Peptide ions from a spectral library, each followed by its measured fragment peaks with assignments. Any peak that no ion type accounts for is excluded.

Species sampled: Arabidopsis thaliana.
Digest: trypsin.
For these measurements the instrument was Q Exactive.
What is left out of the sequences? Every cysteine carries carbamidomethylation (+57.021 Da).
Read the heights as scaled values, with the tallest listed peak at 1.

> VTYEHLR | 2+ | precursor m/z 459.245
72.081(1.00) immonium V
74.061(0.11) immonium T
84.045(0.07) immonium E-H2O
86.097(0.61) immonium L/I
110.072(0.16) immonium H
112.087(0.08) immonium R-NH3
136.076(0.35) immonium Y
173.129(0.28) a2
175.119(0.37) y1
183.112(0.04) b2-H2O
201.123(0.09) b2
288.202(0.07) y2
359.189(0.06) y5^2
425.263(0.18) y3
554.305(0.28) y4
717.368(0.32) y5
818.414(0.21) y6
Confidence: 0.99

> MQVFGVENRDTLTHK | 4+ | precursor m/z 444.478
129.102(0.63) y1-H2O
130.086(0.19) y1-NH3
147.113(0.22) y1
239.114(0.23) int TH
243.079(0.21) b2-NH3
260.106(1.00) b2
266.160(0.24) y2-H2O
284.171(0.36) y2
304.164(0.06) int VFG
359.173(0.24) b3
385.217(0.19) y3
492.765(0.15) y8^2
535.270(0.08) a5
548.281(0.24) y9-H2O^2
557.286(0.39) y9^2
563.264(0.05) b5
626.822(0.06) y11-NH3^2
635.331(0.24) y11^2
708.866(0.10) y12^2
Confidence: 0.99